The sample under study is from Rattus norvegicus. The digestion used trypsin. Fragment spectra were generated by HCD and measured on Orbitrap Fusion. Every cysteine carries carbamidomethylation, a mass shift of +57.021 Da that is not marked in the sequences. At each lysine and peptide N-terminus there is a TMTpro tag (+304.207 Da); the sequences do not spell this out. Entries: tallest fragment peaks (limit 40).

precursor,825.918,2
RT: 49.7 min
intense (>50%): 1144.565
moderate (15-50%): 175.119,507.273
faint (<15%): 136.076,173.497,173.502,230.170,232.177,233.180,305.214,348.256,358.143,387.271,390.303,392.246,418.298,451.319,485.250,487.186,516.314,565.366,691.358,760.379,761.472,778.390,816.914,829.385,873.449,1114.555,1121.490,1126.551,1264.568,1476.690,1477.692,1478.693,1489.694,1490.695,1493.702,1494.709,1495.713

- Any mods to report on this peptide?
  No, none.

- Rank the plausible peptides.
  SDPSSPMEEIVR, probability 99%

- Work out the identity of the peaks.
  1144.565 y10, 507.273 b2, 175.119 y1, 305.214 whole tag, 778.390 b5, 516.314 y4, 387.271 y3, 873.449 y7, 487.186 int PMEE, 816.914 precursor-H2O++, 358.143 int PME, 760.379 b5-H2O, 392.246 b1, 1264.568 b9, 691.358 b4, 1126.551 y10-H2O

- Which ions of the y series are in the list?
  y1, y3, y4, y7 and y10.

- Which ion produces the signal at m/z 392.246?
  Assignment for m/z 392.246: b1, i.e. the first residue (S), charge 1+.